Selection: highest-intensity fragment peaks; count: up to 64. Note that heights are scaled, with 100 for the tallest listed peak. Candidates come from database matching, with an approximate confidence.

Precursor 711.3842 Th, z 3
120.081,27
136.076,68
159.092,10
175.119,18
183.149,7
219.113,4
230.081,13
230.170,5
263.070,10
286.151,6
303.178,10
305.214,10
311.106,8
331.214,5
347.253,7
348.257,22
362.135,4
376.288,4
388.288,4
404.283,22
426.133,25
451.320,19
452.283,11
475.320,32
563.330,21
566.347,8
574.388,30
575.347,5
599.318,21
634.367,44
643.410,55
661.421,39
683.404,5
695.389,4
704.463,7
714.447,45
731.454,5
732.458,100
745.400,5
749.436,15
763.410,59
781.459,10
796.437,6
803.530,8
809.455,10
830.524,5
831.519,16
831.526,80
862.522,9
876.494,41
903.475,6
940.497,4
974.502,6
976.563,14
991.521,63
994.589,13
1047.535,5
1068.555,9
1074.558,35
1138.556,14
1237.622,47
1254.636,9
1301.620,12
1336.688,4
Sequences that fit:
#1 [+304.2071]-VAVSAVYM[+15.9949]DLEAFLQR (high)
Mods: a TMTpro tag on the N-terminus and oxidation on M8; Chemical formula: C90[13C]7H155N21[15N]2O28S; Theoretical neutral mass: 2131.1308 Da; Precursor mass error: -0.0 ppm; Bonds covered: 14 of 15; Protein's organism: Rattus norvegicus
Peak annotations:
175.12  y1
303.18  y2
563.33  y4
634.37  y5
763.41  y6
876.49  y7
991.52  y8
1138.56  y9
1301.62  y10
404.28  b1
475.32  b2
574.39  b3
661.42  b4
732.46  b5
831.53  b6
994.59  b7
286.15  y2-NH3
745.40  y6-H2O
974.50  y8-NH3
1074.56  y9-CH4SO
1237.62  y10-CH4SO
1336.69  y11-CH4SO
643.41  b4-H2O
714.45  b5-H2O
376.29  a1
704.46  a5
803.53  a6
219.11  internal AF
263.07  internal M[+15.9949]D
311.11  internal YM[+15.9949]
426.13  internal YM[+15.9949]D
120.08  immonium F
136.08  immonium Y
305.21  tag ion

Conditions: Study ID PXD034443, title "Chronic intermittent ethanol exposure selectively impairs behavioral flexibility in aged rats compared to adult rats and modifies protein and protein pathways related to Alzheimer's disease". Species sampled: Rattus norvegicus. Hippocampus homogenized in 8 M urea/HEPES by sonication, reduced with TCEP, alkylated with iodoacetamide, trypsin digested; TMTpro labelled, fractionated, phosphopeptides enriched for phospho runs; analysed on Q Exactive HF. Sample conditions: material: hippocampus; time: aged (70 weeks old at start); tmt mix: ethanol gavage and water gavage rats; fraction: 10. The sample was digested using trypsin. The instrument in this experiment was Q Exactive HF.